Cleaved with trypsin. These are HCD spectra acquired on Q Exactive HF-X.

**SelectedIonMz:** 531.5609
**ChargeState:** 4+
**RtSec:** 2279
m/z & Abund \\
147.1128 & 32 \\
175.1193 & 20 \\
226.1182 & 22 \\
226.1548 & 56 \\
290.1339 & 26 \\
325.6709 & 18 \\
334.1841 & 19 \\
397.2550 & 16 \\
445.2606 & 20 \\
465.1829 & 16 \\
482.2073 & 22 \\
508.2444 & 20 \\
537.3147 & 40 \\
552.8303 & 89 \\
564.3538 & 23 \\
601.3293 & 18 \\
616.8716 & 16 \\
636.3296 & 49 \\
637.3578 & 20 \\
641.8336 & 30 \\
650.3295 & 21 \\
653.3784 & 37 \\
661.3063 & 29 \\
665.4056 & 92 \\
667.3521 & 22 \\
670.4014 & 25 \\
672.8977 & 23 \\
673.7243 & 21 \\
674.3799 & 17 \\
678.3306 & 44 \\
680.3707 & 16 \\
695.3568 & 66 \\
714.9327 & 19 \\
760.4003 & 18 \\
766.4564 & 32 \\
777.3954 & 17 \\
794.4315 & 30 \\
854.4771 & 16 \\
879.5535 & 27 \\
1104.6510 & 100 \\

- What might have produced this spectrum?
  NGNRGPVVPKPQLLQQHIK
Confidence in the match: almost certain

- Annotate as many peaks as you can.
  y1 147.1128
y3 397.2550
y5 653.3784
y6 766.4564
y7 879.5535
y9 1104.6510
y9++ 552.8303
y10++ 616.8716
y11++ 665.4056
y12++ 714.9327
y18+++ 670.4014
b7 695.3568
b8 794.4315
b5-NH3 482.2073
b6-NH3++ 290.1339
b7-NH3 678.3306
b8-NH3 777.3954
internal PQ 226.1182
internal PK 226.1548
internal PKPQL 564.3538

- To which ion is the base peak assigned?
  The peak at m/z 1104.6510 is y9: the last 9 residues (PQLLQQHIK), charge 1+.

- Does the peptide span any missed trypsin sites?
  Missed sites: 1, after R4.

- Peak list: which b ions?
  b7 and b8.